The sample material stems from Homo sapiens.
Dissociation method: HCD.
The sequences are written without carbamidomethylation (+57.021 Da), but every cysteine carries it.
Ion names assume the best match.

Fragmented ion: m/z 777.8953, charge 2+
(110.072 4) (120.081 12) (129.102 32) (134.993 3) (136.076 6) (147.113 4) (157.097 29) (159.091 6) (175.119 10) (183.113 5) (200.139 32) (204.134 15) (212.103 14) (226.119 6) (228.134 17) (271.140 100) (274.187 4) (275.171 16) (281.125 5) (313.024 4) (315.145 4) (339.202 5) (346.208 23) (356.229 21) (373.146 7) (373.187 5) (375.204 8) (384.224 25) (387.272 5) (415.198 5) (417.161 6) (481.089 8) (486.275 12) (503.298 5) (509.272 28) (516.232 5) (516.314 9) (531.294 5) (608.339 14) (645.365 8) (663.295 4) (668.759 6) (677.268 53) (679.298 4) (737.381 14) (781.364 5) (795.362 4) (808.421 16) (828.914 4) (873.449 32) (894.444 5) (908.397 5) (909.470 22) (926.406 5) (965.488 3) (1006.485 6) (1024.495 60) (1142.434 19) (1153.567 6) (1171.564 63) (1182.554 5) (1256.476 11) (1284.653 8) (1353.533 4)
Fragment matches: 147.113 y1, 204.134 y2, 275.171 y3, 346.208 y4, 509.272 y5, 608.339 y6, 737.381 y7, 808.421 y8, 909.470 y9, 1024.495 y10, 1171.564 y11, 1284.653 y12, 157.097 b1, 271.140 b2, 384.224 b3, 531.294 b4, 1006.485 y10-18, 129.102 a1, 356.229 a3, 503.298 a4, 200.139 internal-NL-28, 228.134 internal-NL, 375.204 internal-NLF, 417.161 internal-DTAE, 120.081 imm(F), 136.076 imm(Y)
Top candidate: [+43.0058]-INLFDTAEVYAAGK (prob. 99%)
Modified residues: carbamylation on the N-terminus
Precursor mass error: +2.2 ppm
Cleavages seen: 13 of 13
Protein match: Voltage-gated potassium channel subunit beta-2 (KCNAB2, Q13303)
Protein's organism: Homo sapiens
Observed mass: 1553.776 Da
Residues whose order the peaks leave open: none